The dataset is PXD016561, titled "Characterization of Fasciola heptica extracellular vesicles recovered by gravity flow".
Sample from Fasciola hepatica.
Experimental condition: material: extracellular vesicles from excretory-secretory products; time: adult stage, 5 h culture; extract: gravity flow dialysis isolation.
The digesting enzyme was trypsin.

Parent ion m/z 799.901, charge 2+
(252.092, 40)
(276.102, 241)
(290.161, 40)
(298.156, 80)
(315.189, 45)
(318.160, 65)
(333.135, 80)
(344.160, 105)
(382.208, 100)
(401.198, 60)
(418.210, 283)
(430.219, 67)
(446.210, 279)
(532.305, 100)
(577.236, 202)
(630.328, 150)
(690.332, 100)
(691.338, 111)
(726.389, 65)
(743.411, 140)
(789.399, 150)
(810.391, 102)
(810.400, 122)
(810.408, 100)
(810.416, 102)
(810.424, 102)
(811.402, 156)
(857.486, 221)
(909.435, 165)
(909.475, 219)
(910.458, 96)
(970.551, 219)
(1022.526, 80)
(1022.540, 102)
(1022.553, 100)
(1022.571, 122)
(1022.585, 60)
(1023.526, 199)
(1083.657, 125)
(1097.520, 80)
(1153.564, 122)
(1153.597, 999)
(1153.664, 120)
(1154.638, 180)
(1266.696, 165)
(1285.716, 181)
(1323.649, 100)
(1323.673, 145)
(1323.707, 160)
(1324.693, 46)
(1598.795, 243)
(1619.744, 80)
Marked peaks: 276.102 [b3], 382.208 [b5-64], 418.210 [a5], 446.210 [b5], 532.305 [y5], 577.236 [b6], 690.332 [b7], 789.399 [b8], 810.400 [y7], 909.475 [y8], 1022.553 [y9], 1153.597 [y10], 1266.696 [y11], 1323.707 [y12], 1598.795 [precursor]
Peptide: GAM[Oxidation]GIMLVYDVTNAK
P(correct): 0.99
Close rivals: none in contention
Theoretical neutral mass: 1597.7844 Da
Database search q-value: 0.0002
From protein: Ras-related protein Rab-13 (D915_001410, A0A4E0RM00)
Residues the ladder does not order: G1-M3, Y9-D10, V11-K15